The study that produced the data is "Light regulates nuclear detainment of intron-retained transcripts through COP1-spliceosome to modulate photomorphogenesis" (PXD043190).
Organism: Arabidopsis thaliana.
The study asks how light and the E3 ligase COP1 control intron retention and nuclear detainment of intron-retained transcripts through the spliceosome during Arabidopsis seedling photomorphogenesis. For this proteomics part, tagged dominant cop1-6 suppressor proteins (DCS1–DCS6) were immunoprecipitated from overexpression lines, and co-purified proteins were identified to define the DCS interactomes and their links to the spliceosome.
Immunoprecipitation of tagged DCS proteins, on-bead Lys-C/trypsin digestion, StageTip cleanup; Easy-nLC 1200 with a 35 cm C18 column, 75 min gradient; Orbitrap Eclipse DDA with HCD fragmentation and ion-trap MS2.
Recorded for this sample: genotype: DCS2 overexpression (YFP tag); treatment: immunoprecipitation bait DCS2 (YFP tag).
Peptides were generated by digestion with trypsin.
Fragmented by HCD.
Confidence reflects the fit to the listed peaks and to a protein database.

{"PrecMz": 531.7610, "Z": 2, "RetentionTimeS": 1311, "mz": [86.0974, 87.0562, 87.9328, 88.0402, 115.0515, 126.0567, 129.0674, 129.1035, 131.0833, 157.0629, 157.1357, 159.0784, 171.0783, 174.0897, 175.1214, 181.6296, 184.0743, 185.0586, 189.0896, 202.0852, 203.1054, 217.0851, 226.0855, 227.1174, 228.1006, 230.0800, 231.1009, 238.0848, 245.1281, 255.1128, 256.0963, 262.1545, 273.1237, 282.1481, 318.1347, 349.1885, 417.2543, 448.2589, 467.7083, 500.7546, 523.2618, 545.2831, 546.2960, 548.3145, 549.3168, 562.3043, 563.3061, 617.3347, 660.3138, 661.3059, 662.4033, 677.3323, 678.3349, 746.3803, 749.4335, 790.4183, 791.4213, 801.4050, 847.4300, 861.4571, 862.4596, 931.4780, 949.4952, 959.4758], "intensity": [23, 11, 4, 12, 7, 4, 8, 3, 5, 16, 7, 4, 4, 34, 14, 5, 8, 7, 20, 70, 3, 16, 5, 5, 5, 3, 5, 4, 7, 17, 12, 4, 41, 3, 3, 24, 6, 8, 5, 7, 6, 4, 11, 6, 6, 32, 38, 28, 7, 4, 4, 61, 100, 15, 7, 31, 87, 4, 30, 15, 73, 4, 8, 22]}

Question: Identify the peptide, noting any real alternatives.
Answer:
- NSAIDNVSSR (99%)

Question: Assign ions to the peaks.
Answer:
ion	m/z
y1	175.1214
y2	262.1545
y3	349.1885
y4	448.2589
y5	562.3043
y6	677.3323
y7	790.4183
y8	861.4571
b2	202.0852
b3	273.1237
b2-H2O	184.0743
b2-NH3	185.0586
b3-H2O	255.1128
b3-NH3	256.0963
a1	87.0562
a2	174.0897
a3	245.1281
prec-NH3 2+	523.2618
imm. L/I	86.0974
imm. D	88.0402

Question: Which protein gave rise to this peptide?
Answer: (thale cress) hypothetical protein (AT9943_LOCUS19327, A0A7G2FF25), residues 1390 to 1399; it is shared, with other genes numbering 5.